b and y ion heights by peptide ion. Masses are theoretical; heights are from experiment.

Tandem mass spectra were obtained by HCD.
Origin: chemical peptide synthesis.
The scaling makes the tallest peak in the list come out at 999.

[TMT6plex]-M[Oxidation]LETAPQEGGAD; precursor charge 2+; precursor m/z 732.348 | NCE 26
1259.614;20[b10] 1202.592;50[b9] 1145.571;140[b8] 1016.528;200[b7] 791.417;999[b5] 744.316;10[y8] 720.380;120[b4] 673.279;330[y7]
619.332;60[b3] 448.167;70[y5] 319.125;60[y4] 262.103;20[y3] 205.082;40[y2] 134.045;10[y1]

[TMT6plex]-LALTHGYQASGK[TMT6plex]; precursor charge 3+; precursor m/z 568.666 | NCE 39
939.510;120[y7] 882.488;90[y6] 822.503;70[b6] 719.425;280[y5] 628.423;869[b4] 591.366;659[y4] 557.316;200[b8(2+)] 538.788;60[y8(2+)]
527.375;380[b3] 520.329;559[y3] 493.287;130[b7(2+)] 433.297;300[y2] 414.291;250[b2] 411.755;999[b6(2+)] 383.245;470[b5(2+)] 376.276;490[y1]
343.254;180[b1]

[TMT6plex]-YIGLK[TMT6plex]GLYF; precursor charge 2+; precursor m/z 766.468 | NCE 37
1139.703;529[y8] 1090.703;70[b6] 1033.681;30[b5] 1026.619;679[y7] 969.597;130[y6] 856.513;420[y5] 683.929;539[b8(2+)] 676.423;320[b4]
602.397;999[b7(2+)] 563.339;380[b3] 545.855;609[b6(2+)] 517.344;390[b5(2+)] 506.318;430[b2] 393.234;929[b1] 329.150;40[y2] 166.086;50[y1]

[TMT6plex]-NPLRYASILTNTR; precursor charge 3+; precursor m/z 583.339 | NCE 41
1144.668;60[b8] 1038.558;310[y9] 1031.583;50[b7] 875.495;250[y8] 804.457;290[y7] 787.449;170[b12(2+)] 736.925;130[b11(2+)] 717.425;170[y6]
710.451;30[b4] 702.902;250[y12(2+)] 679.903;120[b10(2+)] 629.379;250[b9(2+)] 604.341;360[y5] 572.837;340[b8(2+)] 554.350;140[b3] 516.295;260[b7(2+)]
491.257;230[y4] 472.779;60[b6(2+)] 441.266;60[b2] 437.261;50[b5(2+)] 390.210;70[y3] 355.729;190[b4(2+)] 344.213;699[b1] 276.167;90[y2]
175.119;999[y1]

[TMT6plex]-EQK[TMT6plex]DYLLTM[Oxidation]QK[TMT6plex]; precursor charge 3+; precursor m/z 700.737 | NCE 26
1348.788;50[b7] 1235.704;40[b6] 1141.649;250[y7] 1122.620;20[b5] 978.586;50[y6] 959.556;30[b4] 871.500;90[y10(2+)] 865.501;170[y5]
862.968;130[b10(2+)] 807.470;20[y9(2+)] 798.939;140[b9(2+)] 752.417;300[y4] 725.421;310[b8(2+)] 674.897;729[b7(2+)] 651.370;180[y3] 618.355;569[b6(2+)]
561.813;220[b5(2+)] 504.334;190[y2] 489.796;20[y6(2+)] 480.282;999[b4(2+)] 433.254;50[y5(2+)] 422.768;50[b3(2+)] 376.712;90[y4(2+)] 376.276;130[y1]
359.213;60[b1] 326.189;50[y3(2+)]

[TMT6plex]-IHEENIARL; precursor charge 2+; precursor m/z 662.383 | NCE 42
1036.562;110[b7] 981.511;440[y8] 965.525;100[b6] 852.441;420[b5] 844.452;210[y7] 738.398;200[b4] 715.410;260[y6] 609.356;200[b3]
596.835;70[b8(2+)] 586.367;280[y5] 518.785;30[b7(2+)] 491.259;110[y8(2+)] 483.266;100[b6(2+)] 480.313;400[b2] 472.324;60[y4] 426.724;999[b5(2+)]
369.703;370[b4(2+)] 359.240;140[y3] 343.254;599[b1] 288.203;90[y2] 132.102;20[y1]

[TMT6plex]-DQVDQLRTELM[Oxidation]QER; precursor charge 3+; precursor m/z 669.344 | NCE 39
928.494;103[b6] 922.430;34[y7] 815.410;276[b5] 714.388;172[b10(2+)] 687.351;999[b4] 660.340;69[y10(2+)] 657.846;413[b9(2+)] 593.325;69[b8(2+)]
572.324;310[b3] 542.801;138[b7(2+)] 473.256;482[b2] 432.220;138[y3] 345.197;379[b1] 304.162;69[y2] 175.119;827[y1]

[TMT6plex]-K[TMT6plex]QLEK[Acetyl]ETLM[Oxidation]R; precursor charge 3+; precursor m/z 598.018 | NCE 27
1077.561;60[y8] 964.477;60[y7] 835.434;120[y6] 809.468;180[b9(2+)] 735.950;390[b8(2+)] 679.408;669[b7(2+)] 628.884;999[b6(2+)] 564.363;589[b5(2+)]
536.286;270[y4] 479.310;939[b4(2+)] 418.221;60[y6(2+)] 414.789;599[b3(2+)] 358.247;609[b2(2+)] 322.154;50[y2] 294.218;390[b1(2+)] 175.119;879[y1]

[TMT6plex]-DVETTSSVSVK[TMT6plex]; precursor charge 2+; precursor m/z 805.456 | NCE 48
1048.536;30[b8] 949.468;110[b7] 862.436;80[b6] 775.404;90[b5] 748.477;50[y5] 674.356;140[b4] 661.445;40[y4] 573.308;340[b3]
562.376;190[y3] 475.344;110[y2] 444.266;270[b2] 376.276;320[y1] 345.197;999[b1]